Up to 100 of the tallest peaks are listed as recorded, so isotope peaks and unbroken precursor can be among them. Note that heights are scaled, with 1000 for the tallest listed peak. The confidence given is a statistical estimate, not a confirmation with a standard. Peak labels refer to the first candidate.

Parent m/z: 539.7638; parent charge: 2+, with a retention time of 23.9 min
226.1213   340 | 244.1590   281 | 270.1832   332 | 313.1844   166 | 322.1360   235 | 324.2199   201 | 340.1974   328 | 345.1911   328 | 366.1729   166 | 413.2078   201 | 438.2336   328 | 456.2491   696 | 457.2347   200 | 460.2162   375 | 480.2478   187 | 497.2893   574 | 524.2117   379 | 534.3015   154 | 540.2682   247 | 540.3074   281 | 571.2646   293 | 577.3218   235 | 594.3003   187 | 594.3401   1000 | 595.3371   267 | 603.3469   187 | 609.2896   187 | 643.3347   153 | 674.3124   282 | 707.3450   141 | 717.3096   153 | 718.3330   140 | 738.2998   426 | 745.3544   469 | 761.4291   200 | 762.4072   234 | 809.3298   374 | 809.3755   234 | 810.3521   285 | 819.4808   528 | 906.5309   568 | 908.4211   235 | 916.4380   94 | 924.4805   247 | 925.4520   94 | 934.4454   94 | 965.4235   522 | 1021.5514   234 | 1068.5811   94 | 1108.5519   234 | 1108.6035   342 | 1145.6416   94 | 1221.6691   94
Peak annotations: 524.2117 y4 | 738.2998 y6 +DV | 809.3298 y7 +A | 908.4211 y8 +V | 965.4235 y9 +G | 270.1832 b3 +IGV | 456.2491 b5 +AD | 460.2162 y4-CH4SO | 674.3124 y6-CH4SO | 438.2336 b5-H2O
Candidates: {"IGVADVDM[Oxidation]SR": 0.99}
Precursor mass error: +0.5 ppm
Bond coverage: 6 of 9
Protein match: SPRY domain-containing protein 4 (Spryd4, Q91WK1)
Order not fixed by the main ion series: D7-R10

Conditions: This one is from Mus musculus. Sample conditions: run type: fraction series; material: cardiac mitochondria; extract: SDS-PAGE in-gel tryptic digest. Proteolysis: trypsin. Which instrument? TripleTOF 5600.